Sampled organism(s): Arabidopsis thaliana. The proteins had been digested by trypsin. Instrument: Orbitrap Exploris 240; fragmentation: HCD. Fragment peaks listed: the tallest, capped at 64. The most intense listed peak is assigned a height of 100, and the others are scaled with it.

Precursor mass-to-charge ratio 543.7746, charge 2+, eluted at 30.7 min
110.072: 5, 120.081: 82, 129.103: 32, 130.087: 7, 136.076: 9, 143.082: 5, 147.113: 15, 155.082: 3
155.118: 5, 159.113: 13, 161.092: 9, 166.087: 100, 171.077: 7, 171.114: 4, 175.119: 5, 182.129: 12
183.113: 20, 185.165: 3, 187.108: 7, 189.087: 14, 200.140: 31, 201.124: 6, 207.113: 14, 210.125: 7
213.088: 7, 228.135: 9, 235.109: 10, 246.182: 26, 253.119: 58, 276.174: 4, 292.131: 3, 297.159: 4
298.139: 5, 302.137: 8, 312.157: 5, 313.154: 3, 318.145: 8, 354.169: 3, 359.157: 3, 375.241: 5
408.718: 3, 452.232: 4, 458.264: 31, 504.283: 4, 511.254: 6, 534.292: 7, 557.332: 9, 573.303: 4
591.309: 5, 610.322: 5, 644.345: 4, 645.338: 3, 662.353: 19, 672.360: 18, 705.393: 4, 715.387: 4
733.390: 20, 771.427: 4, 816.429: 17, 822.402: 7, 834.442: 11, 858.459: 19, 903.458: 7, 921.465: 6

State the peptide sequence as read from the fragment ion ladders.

The precursor at m/z 543.7746 with charge 2+ has a neutral mass of 1085.535 Da.

y ions read from the C-terminal end; the starting point is water plus a proton (19.018):
y1 166.087: +147.069 = F
y2 253.119: +87.032 = S
y3 354.169: +101.050 = T
From the final y ion to the full peptide (MH+): 732.37 = an unassigned stretch

The b ladder begins at 1.007 (a proton) and is read from the N-terminus:
b2 276.174: +275.167 = tentatively F + K, order unknown
b3 375.241: +99.067 = V
b4 504.283: +129.042 = E
b5 591.309: +87.026 = S
b6 662.353: +71.044 = A
b7 733.390: +71.037 = A
b8 834.442: +101.052 = T
b9 921.465: +87.023 = S
From the last b ion to the whole peptide (MH+ - H2O): 147.07 = F

Reading, N- to C-terminus: <275.167>VESAATSF (unresolved stretches are given as masses).

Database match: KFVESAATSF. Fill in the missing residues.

KF weighs 275.163, for the gap of 275.167.
Total: 1085.539 Da calculated, 1085.535 Da from the precursor.

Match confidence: 0.99
Interpreted peaks:
120.08,imm. F
143.08,int AA
161.09,int TS-CO
166.09,y1
171.08,int TS-H2O
189.09,int TS
235.11,y2-H2O
253.12,y2
276.17,b2
354.17,y3
359.16,int ESAA
375.24,b3
408.72,b8-H2O²⁺
452.23,b9-H2O²⁺
504.28,b4
573.30,b5-H2O
591.31,b5
644.35,b6-H2O
662.35,b6
705.39,a7
715.39,b7-H2O
733.39,b7
816.43,b8-H2O
834.44,b8
903.46,b9-H2O
921.47,b9